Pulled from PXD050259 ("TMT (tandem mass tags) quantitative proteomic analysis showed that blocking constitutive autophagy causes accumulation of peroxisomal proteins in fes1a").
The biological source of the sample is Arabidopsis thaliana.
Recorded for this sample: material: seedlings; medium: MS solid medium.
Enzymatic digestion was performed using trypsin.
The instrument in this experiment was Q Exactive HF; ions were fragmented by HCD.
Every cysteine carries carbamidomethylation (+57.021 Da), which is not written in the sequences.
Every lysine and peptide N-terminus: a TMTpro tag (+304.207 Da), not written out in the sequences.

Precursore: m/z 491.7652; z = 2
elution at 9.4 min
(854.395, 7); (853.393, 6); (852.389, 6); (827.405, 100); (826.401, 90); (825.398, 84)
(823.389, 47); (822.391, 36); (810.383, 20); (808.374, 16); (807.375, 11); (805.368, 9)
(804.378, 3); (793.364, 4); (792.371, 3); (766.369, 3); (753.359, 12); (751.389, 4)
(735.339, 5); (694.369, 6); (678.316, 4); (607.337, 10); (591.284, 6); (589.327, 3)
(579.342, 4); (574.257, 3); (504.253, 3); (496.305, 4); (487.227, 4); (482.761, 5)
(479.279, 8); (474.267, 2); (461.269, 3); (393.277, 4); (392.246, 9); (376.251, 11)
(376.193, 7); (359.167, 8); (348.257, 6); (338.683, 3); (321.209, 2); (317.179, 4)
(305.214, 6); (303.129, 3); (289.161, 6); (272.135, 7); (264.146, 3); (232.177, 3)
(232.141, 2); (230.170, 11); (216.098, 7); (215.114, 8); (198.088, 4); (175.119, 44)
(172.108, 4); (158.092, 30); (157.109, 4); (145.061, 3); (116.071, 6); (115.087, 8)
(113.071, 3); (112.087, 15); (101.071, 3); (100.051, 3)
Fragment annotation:
175.119	y1 +R
232.141	y2 +G
289.161	y3 +G
376.193	y4 +S
504.253	y5 +Q
591.284	y6 +S
392.246	b1 +S
479.279	b2 +S
607.337	b3 +Q
694.369	b4 +S
751.389	b5 +G
157.109	y1-H2O
158.092	y1-NH3
215.114	y2-NH3
272.135	y3-NH3
359.167	y4-NH3
487.227	y5-NH3
574.257	y6-NH3
461.269	b2-H2O
589.327	b3-H2O
579.342	a3
482.761	p-H2O++
303.129	internal-SQS
101.071	imm(Q)
112.087	imm(R-NH3)
305.214	whole tag
Assignment: SSQSGGR
Conf.: confident
Could also be: none close
Monoisotopic mass: 981.5164 Da
Matched intensity: 28%
Residues the ladder does not order: none